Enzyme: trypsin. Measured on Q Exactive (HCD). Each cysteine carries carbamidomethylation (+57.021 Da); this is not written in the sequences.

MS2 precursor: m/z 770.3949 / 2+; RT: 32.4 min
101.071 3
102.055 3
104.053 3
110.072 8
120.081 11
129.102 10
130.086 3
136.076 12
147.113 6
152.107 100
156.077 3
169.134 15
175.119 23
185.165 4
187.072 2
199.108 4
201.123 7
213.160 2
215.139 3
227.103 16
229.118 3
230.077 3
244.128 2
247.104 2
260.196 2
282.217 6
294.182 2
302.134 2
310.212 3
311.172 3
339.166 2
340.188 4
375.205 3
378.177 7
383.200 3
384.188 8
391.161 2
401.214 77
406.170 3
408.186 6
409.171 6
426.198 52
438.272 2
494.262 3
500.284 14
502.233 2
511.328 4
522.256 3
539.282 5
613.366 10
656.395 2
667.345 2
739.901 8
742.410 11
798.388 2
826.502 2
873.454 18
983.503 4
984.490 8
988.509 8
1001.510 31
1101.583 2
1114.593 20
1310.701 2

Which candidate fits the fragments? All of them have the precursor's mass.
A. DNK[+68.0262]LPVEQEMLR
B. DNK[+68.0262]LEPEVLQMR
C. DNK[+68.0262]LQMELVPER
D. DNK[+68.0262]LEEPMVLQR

C

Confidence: near certain
Annotated peaks:
101.071: immonium Q
102.055: immonium E
104.053: immonium M
175.119: y1+
185.165: internal LV-CO
199.108: internal PE-CO
213.160: internal LV
227.103: internal PE
230.077: b2+
282.217: internal K[+68.0262]L-CO
310.212: internal K[+68.0262]L
311.172: internal NK[+68.0262]
383.200: y3-H2O+
384.188: y3-NH3+
401.214: y3+
408.186: b3-H2O+
409.171: b3-NH3+
426.198: b3+
438.272: internal K[+68.0262]LQ
500.284: y4+
502.233: internal LQME
522.256: b4-NH3+
539.282: b4+
613.366: y5+
667.345: b5+
742.410: y6+
798.388: b6+
873.454: y7+
983.503: y8-H2O+
984.490: y8-NH3+
1001.510: y8+
1114.593: y9+